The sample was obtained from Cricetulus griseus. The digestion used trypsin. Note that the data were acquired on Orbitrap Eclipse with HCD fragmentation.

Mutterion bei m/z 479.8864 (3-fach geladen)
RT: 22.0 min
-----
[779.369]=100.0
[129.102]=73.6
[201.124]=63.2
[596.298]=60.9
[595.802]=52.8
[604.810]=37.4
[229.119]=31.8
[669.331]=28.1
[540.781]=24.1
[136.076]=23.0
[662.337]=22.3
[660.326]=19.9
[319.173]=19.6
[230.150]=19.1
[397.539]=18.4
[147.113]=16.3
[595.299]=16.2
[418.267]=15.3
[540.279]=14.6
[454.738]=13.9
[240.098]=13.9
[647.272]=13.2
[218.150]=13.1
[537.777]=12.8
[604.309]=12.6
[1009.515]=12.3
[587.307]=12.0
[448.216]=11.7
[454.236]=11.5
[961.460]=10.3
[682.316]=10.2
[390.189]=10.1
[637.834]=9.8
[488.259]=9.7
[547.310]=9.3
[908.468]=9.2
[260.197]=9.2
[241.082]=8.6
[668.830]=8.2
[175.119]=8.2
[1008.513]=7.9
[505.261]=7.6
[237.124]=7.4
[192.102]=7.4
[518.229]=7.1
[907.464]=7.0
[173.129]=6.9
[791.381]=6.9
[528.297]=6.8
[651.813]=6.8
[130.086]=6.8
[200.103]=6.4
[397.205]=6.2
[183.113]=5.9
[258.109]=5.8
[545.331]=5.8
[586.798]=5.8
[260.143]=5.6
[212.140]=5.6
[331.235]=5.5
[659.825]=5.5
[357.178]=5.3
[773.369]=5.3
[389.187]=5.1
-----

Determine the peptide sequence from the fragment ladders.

The precursor m/z of 479.8864 at charge 3+ translates to a neutral mass of 1436.637 Da.

y series | from C-terminus | start H2O + H+ (19.018):
y1 147.113: +128.095 = K
y2 260.197: +113.084 = L/I
y3 331.235: +71.038 = A
y4 418.267: +87.032 = S
y5 547.310: +129.043 = E
y6 662.337: +115.027 = D
y7 791.381: +129.044 = E
Final y -> MH+: 646.26 = an open gap

Stepping through the b ions from the N-terminus, beginning from a proton (1.007):
b2 260.143: +259.136 = a gap that could be K + M
b3 389.187: +129.044 = E
b4 518.229: +129.042 = E
b5 647.272: +129.043 = E

That gives <259.136>EEEEDESALK; these steps do not settle the rest. L stands for leucine or isoleucine, which have the same mass.

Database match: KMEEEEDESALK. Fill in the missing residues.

259.136 = KM (calculated 259.135)
The whole peptide comes to 1436.634 Da, against 1436.637 measured.

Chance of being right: 99%
Ions assigned:
129.102 → y1-18
130.086 → y1-17
147.113 → y1
201.124 → y4-17^2
260.143 → b2
260.197 → y2
331.235 → y3
389.187 → b3
418.267 → y4
518.229 → b4
547.310 → y5
647.272 → b5
662.337 → y6
773.369 → y7-18
791.381 → y7
Apparently also in the isolation window: VEQATKPSFESGR, charge 3, m/z 479.25; its peaks: y1 175.119, b2 229.119, y3 319.173, b3 357.178, y4 448.216, y6 682.316, y7 779.369, y8 907.464, y9 1008.513